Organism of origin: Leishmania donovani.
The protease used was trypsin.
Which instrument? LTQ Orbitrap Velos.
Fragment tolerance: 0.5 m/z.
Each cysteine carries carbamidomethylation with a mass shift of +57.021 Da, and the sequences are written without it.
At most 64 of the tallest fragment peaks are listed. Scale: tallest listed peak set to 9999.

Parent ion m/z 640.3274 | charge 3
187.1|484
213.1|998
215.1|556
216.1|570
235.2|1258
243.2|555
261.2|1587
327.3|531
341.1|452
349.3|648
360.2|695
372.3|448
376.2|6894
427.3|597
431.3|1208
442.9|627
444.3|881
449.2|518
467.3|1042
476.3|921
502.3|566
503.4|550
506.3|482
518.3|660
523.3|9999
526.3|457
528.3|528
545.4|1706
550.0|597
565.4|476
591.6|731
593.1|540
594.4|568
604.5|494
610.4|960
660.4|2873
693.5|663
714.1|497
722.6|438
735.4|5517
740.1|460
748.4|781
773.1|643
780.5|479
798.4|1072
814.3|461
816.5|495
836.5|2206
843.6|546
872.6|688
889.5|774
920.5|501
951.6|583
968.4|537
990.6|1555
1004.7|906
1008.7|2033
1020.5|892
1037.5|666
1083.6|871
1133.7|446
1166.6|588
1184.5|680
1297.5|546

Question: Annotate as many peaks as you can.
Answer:
360.2  y3 +NVK
523.3  y4 +Y
735.4  y6 +IV
836.5  y7 +T
951.6  y8 +D
476.3  y8++
1008.7  y9 +G
261.2  b2 +YP
376.2  b3 +D
610.4  b5 +PH
798.4  b7 +TS
968.4  b9 +IG
1083.6  b10 +D
1184.5  b11 +T
1297.5  b12 +I
506.3  y4-NH3
604.5  y5-H2O
467.3  y8-H2O++
990.6  y9-H2O
243.2  b2-H2O
693.5  b6-H2O
1166.6  b11-H2O

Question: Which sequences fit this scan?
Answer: YPDPHTSIGDTIVYNVK 0.99

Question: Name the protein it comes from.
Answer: 40S ribosomal protein S4 (LDBPK_131120, A0A3Q8I8K3), residues 146 to 162; number of other genes with the same peptide: 1.

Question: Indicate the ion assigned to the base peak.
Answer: The signal at m/z 523.3 is annotated y4: the last 4 residues (YNVK), charge 1+.

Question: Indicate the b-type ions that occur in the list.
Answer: b2, b3, b5, b7, b9, b10, b11 and b12.